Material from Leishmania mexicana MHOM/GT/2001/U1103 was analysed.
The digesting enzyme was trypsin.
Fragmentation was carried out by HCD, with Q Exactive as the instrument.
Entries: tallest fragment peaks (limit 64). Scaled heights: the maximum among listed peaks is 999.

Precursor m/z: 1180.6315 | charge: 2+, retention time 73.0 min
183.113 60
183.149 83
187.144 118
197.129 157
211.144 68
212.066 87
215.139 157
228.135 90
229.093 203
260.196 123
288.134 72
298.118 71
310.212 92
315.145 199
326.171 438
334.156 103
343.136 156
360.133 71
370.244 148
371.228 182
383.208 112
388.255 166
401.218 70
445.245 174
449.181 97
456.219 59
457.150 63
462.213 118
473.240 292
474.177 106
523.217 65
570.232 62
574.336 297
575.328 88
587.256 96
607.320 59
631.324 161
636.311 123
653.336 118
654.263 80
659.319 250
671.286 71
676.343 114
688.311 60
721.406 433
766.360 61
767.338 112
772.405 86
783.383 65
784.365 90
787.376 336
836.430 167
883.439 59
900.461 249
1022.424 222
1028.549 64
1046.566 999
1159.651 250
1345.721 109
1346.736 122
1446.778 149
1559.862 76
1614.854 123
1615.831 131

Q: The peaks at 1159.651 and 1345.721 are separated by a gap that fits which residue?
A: The gap equals 186.070 and corresponds to tryptophan (W), which has a residue mass of 186.079.

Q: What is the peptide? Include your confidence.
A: LTLNNNMLTWLPLDFWQLK
Confidence: 99%

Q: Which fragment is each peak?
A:
* 260.196 = y2
* 388.255 = y3
* 574.336 = y4
* 721.406 = y5
* 836.430 = y6
* 1046.566 = y8
* 1159.651 = y9
* 1345.721 = y10
* 1446.778 = y11
* 1559.862 = y12
* 215.139 = b2
* 370.244 = y3-H2O
* 371.228 = y3-NH3
* 1028.549 = y8-H2O
* 197.129 = b2-H2O
* 310.212 = b3-H2O
* 783.383 = b7-H2O
* 784.365 = b7-NH3
* 187.144 = a2
* 183.149 = int LP-CO
* 211.144 = int LP
* 228.135 = int LN
* 229.093 = int NN
* 288.134 = int TW
* 315.145 = int WQ
* 326.171 = int PLD
* 334.156 = int FW
* 343.136 = int NNN
* 360.133 = int NNM
* 383.208 = int LTW-H2O
* 401.218 = int LTW
* 449.181 = int DFW
* 456.219 = int LNNN
* 462.213 = int FWQ
* 473.240 = int PLDF
* 474.177 = int NNNM
* 659.319 = int PLDFW
* 787.376 = int PLDFWQ
* 1346.736 = y10 iso1

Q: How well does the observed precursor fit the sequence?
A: The computed m/z is 1180.6272; the error is therefore +3.6 ppm.

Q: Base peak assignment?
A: The ion at m/z 1046.566 is y8, corresponding to the last 8 residues (PLDFWQLK), charge 1+.